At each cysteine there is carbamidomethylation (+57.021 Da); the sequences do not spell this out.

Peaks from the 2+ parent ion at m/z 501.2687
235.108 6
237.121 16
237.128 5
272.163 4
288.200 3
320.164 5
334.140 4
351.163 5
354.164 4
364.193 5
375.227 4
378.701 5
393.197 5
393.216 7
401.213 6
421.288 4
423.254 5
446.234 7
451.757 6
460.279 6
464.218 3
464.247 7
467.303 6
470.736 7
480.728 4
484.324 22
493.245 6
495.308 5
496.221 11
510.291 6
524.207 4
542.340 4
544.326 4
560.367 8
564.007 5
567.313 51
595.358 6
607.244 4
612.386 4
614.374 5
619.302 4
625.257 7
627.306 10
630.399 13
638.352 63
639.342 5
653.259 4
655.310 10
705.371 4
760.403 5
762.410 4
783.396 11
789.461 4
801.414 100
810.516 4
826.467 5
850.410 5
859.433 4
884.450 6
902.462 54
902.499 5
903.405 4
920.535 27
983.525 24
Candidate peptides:
1. VTYAGSYLK - firm
Mods: none | Formula: C47H72N10O14 | Precursor mass error: -0.1 ppm | Intensity explained: 46% | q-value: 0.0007 | From protein: TonB-dependent receptor (CCNA_03227, A0A0H3CB54) | Protein positions: 332-340 | Peptide ends: one end was not made by the enzyme
Fragment ions: 423.254 is y3, 510.291 is y4, 567.313 is y5, 638.352 is y6, 801.414 is y7, 401.213 is y7++, 902.462 is y8, 783.396 is y7-H2O, 884.450 is y8-H2O, 235.108 is internal YA

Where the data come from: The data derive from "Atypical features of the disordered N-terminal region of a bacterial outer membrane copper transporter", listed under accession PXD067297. Taxon: Caulobacter vibrioides NA1000. Experimental condition: strain: NA1000; medium: PYE. The proteins underwent trypsin digestion. Which instrument? timsTOF Pro.